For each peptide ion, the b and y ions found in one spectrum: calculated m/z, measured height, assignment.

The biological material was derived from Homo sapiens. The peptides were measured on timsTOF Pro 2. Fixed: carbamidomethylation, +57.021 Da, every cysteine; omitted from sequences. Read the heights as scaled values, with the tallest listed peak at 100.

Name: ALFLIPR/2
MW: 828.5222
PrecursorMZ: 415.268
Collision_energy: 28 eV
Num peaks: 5
272.172 17 y2
385.256 54 y3
498.340 84 y4
645.408 100 y5
758.492 21 y6

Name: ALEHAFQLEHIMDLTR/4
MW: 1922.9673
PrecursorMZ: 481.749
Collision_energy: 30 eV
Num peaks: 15
389.251 40 y3
443.234 55 y7++
451.230 35 b4
504.278 100 y4
507.755 44 y8++
522.267 24 b5
564.298 8 y9++
635.318 89 y5
669.336 29 b6
737.380 50 y12++
748.402 38 y6
885.461 58 y7
1014.504 24 y8
1127.588 25 y9
1255.646 3 y10

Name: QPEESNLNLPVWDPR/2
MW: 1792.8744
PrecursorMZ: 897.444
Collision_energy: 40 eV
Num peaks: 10
272.172 70 y2
484.204 55 b4
571.236 79 b5
573.278 56 y4
672.346 52 y5
769.399 100 y6
882.483 79 y7
996.526 39 y8
1310.685 43 y11
1522.717 45 b13

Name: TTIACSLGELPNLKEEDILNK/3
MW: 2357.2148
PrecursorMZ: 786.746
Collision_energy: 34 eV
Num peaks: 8
316.187 70 b3
547.254 66 b5
634.286 56 b6
806.433 99 y14++
906.491 100 y16++
986.506 69 y17++
1022.025 62 y18++
1078.567 90 y19++